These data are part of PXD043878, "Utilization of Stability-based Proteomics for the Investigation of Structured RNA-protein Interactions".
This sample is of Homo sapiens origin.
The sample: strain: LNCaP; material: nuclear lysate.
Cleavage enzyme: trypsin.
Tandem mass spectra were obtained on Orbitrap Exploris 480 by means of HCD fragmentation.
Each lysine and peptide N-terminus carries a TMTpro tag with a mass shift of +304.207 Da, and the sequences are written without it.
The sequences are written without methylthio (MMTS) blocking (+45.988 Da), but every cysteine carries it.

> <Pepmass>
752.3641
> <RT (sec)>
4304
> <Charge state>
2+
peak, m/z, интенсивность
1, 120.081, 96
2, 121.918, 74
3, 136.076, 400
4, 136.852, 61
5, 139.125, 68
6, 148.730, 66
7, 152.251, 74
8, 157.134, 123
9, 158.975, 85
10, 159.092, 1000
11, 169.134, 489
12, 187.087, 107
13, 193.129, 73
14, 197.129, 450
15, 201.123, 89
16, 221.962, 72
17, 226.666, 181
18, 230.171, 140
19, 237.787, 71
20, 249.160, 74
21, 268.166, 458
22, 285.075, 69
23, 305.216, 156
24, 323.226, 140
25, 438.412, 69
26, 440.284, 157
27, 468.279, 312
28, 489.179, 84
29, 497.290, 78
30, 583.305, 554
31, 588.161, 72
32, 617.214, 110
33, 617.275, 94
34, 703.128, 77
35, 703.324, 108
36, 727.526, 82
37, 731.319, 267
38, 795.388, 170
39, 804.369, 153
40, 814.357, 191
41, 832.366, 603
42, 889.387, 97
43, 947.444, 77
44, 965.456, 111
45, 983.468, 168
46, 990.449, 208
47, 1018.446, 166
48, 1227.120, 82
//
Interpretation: YCNTWPVAIS (near certain)
Mods: only the fixed ones | Formula: C62[13C]7H103N13[15N]2O18S2 | Monoisotopic mass: 1502.7222 Da | Share of listed intensity explained: 50% | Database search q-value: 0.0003 | From protein: Sorbitol dehydrogenase (SORD, Q00796) | Residues: 300-309 | Precursor neutral mass: 1502.714 Da | Cleavage: one end was not made by the enzyme | Order not shown by the fragments: P6-S10
Fragment assignments:
- b1 +Y, 468.279
- b2 +C, 617.275
- b3 +N, 731.319
- b4 +T, 832.366
- b5 +W, 1018.446
- y2-H2O, 201.123
- b4-H2O, 814.357
- a1, 440.284
- a3, 703.324
- a4, 804.369
- a5, 990.449
- internal PVA, 268.166
- Y immonium, 136.076
- W immonium, 159.092
- tag ion, 305.216